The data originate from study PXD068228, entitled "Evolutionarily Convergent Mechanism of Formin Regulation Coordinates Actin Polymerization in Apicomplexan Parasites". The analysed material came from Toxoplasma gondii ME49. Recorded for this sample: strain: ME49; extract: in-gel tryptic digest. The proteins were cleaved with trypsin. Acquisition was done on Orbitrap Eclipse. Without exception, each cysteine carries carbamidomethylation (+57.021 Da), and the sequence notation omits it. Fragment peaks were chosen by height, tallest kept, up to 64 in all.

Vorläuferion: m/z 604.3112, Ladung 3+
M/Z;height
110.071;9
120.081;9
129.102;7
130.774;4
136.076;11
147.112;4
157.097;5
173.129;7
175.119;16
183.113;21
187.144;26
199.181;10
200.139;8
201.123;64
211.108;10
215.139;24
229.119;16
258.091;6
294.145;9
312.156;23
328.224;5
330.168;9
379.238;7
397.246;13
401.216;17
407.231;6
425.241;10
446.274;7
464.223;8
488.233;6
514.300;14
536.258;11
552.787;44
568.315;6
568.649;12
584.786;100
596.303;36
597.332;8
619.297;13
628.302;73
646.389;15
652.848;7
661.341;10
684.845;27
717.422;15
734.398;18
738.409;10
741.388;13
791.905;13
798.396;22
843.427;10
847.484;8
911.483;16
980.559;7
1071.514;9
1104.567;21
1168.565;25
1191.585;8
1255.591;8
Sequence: EVTLLSPCLHM(ox)LPER, 0.99
PTMs: oxidation on M11
Share of listed intensity explained: 76%
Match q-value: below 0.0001
Protein match: Lysine--tRNA ligase (TGME49_205710, S8F2I2)
Species: Toxoplasma gondii
Order not shown by the fragments: E1-V2, P13-E14
Interpreted peaks:
mz,ion
175.119,y1
401.216,y3
514.300,y4
661.341,y5
798.396,y6
911.483,y7
1071.514,y8
536.258,y8²⁺
1168.565,y9
584.786,y9²⁺
1255.591,y10
628.302,y10²⁺
684.845,y11²⁺
741.388,y12²⁺
791.905,y13²⁺
229.119,b2
330.168,b3
734.398,y6-CH4SO
847.484,y7-CH4SO
1104.567,y9-CH4SO
552.787,y9-CH4SO²⁺
596.303,y10-CH4SO²⁺
619.297,y10-H2O²⁺
652.848,y11-CH4SO²⁺
211.108,b2-H2O
312.156,b3-H2O
425.241,b4-H2O
201.123,a2
187.144,int. TL-CO
215.139,int. TL
258.091,int. PC
328.224,int. TLL
110.071,imm(H)